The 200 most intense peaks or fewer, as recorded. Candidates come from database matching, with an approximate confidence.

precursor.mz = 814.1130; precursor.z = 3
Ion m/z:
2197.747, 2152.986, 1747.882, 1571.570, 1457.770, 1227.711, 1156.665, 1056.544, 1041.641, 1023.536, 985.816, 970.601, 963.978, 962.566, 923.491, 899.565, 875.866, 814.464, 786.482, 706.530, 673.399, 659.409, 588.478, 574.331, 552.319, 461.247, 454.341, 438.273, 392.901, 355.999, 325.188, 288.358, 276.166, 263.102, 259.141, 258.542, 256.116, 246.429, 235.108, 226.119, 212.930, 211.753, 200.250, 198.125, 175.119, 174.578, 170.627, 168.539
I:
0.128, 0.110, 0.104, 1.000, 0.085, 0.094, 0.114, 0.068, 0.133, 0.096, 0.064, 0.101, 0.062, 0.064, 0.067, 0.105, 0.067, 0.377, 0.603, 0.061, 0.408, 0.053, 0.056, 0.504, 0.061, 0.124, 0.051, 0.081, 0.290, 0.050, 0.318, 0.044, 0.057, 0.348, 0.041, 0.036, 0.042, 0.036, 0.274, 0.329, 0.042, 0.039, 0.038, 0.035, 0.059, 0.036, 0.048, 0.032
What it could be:
1. DFVPQVIGGATQADAALLVINATR - 99%
Calculated mass: 2439.3122 Da; Bond coverage: 12 of 23; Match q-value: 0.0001; Neutral mass: 2439.317 Da
Fragment annotation: 175.119 (y1), 276.166 (y2), 461.247 (y4), 574.331 (y5), 673.399 (y6), 786.482 (y7), 899.565 (y8), 970.601 (y9), 1041.641 (y10), 1156.665 (y11), 1227.711 (y12), 263.102 (b2), 259.141 (y2-17), 235.108 (a2), 198.125 (internal-PQ-28), 226.119 (internal-PQ), 325.188 (internal-VPQ), 438.273 (internal-PQVI)

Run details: Sample organism: Schistosoma mansoni. The sample: material: esophageal fragment; time: adult, 45 days after mouse infection. The digesting enzyme was trypsin.